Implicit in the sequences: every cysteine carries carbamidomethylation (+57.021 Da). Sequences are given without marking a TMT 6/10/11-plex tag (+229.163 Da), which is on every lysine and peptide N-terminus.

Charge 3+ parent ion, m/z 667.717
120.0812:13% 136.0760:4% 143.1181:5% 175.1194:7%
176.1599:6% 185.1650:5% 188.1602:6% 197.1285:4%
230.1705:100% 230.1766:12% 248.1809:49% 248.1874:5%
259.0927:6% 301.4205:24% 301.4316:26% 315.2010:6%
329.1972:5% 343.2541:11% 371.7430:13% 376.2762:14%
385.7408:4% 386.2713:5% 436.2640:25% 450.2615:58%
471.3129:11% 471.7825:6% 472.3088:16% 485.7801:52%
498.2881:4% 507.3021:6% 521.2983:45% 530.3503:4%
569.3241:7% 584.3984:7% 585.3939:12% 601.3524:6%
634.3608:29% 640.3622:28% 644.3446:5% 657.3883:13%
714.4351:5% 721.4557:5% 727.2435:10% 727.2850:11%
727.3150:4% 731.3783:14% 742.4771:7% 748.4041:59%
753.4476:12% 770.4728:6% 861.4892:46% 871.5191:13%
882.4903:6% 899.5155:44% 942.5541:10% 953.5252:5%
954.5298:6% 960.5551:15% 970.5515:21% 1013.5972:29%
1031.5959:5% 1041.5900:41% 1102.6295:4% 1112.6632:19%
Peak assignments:
y3 +KEE: 634.3608
y4 +N: 748.4041
y5 +L: 861.4892
y6 +V: 960.5551
y7 +A: 1031.5959
y8 +A: 1102.6295
b1 +R: 386.2713
b4 +EAA: 657.3883
b4++: 329.1972
b5 +L: 770.4728
b5++: 385.7408
b6 +E: 899.5155
b6++: 450.2615
b7 +A: 970.5515
b7++: 485.7801
b8 +A: 1041.5900
b8++: 521.2983
y2-H2O: 259.0927
y4-NH3: 731.3783
y6-H2O: 942.5541
b2-NH3: 498.2881
b3-NH3: 569.3241
b4-NH3: 640.3622
b5-NH3: 753.4476
b6-NH3: 882.4903
b7-NH3: 953.5252
a5: 742.4771
a6: 871.5191
a8: 1013.5972
int(NK): 472.3088
int(LNK): 585.3939
int(NKE): 601.3524
int(LNKE): 714.4351
intact tag: 230.1705
ID: REAALEAAVLNKEE
ID confidence: very high
PTMs: only the fixed ones | Theoretical neutral mass: 2000.1308 Da | Order taken from the database: E2-A4, K12-E14

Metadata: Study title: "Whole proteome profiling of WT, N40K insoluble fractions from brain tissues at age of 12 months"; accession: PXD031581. Taxon: Mus musculus. Experimental condition: run type: fraction series; material: hippocampus; time: 12 months of age; extract: RIPA-insoluble fraction (8 M urea, 2% SDS); tmt mix: wild type and N40K transgenic; fraction: 35. For digestion, trypsin was used. Precursors were fragmented using HCD; instrument: Q Exactive HF.